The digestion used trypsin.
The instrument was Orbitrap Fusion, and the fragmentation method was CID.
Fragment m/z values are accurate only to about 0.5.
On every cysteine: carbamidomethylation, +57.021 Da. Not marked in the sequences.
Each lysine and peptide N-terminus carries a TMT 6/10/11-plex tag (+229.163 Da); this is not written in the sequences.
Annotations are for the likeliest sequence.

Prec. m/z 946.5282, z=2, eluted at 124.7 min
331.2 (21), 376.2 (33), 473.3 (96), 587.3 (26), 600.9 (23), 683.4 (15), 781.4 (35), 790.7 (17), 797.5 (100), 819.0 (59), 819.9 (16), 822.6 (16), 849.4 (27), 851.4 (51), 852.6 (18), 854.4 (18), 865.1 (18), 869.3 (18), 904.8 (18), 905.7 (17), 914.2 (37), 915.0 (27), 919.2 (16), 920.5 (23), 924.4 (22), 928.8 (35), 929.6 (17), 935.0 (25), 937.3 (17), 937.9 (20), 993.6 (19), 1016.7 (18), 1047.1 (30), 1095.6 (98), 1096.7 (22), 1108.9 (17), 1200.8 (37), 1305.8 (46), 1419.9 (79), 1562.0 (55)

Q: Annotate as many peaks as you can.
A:
m/z 376.2: y1 +K
m/z 473.3: y2 +P
m/z 587.3: y3 +N
m/z 797.5: y5 +PI
m/z 1562.0: y12
m/z 781.4: y12^2
m/z 331.2: b1 +T
m/z 849.4: b6
m/z 1095.6: b8 +VF
m/z 1305.8: b10 +PI
m/z 1419.9: b11 +N
m/z 683.4: y4-NH3
m/z 920.5: a7
m/z 937.3: parent-H2O^2
m/z 1096.7: b8 13C

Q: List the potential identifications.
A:
1. TPFGGCVFPINPK [confident]

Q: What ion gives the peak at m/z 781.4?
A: m/z: 781.4 | Ion: y12^2 | Description: the last 12 residues (PFGGCVFPINPK), charge 2+

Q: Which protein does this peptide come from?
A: Acetyl-CoA synthetase (PAPYR_1269, A0ABQ8UX06), residues 169 to 181.